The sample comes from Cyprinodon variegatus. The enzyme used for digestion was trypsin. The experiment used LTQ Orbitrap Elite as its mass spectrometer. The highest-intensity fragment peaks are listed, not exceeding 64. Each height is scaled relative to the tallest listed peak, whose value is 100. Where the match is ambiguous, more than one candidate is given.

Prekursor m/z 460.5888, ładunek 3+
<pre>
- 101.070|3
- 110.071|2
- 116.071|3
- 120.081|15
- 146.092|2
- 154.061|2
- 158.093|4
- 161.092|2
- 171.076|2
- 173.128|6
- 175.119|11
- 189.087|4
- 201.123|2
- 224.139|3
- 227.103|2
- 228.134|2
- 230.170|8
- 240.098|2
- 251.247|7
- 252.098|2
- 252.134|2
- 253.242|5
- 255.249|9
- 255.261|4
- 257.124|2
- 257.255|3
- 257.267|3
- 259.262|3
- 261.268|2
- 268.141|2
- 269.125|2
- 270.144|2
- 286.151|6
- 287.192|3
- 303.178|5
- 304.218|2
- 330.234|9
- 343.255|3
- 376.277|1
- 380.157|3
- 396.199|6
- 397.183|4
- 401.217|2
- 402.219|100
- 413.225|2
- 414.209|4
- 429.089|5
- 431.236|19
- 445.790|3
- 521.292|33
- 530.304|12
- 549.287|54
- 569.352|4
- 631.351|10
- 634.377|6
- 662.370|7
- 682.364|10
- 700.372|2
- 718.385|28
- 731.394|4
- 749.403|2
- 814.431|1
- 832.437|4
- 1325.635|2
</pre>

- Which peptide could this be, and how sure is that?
  (tmt)-GDFISTVQQR [99%]

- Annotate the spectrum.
  175.119 (y_1); 303.178 (y_2); 431.236 (y_3); 530.304 (y_4); 631.351 (y_5); 718.385 (y_6); 287.192 (b_1); 402.219 (b_2); 549.287 (b_3); 662.370 (b_4); 749.403 (b_5); 158.093 (y_1-NH3); 286.151 (y_2-NH3); 413.225 (y_3-H2O); 414.209 (y_3-NH3); 700.372 (y_6-H2O); 731.394 (b_5-H2O); 832.437 (b_6-H2O); 521.292 (a_3); 634.377 (a_4); 161.092 (int. ST-CO); 171.076 (int. ST-H2O); 173.128 (int. IS-CO); 189.087 (int. ST); 201.123 (int. IS); 228.134 (int. VQ); 257.124 (int. QQ); 101.070 (imm. Q); 120.081 (imm. F); 230.170 (cleaved tag)

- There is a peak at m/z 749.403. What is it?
  At m/z 749.403: b_5, corresponding to the first 5 residues (GDFIS), charge 1+.

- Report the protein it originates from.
  Malate dehydrogenase (A0A3Q2D570), residues 238 to 247 (not unique: other genes encoding it, 3).

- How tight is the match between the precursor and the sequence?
  +2.8 ppm, based on a calculated m/z of 460.5875.

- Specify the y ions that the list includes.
  y1, y2, y3, y4, y5 and y6.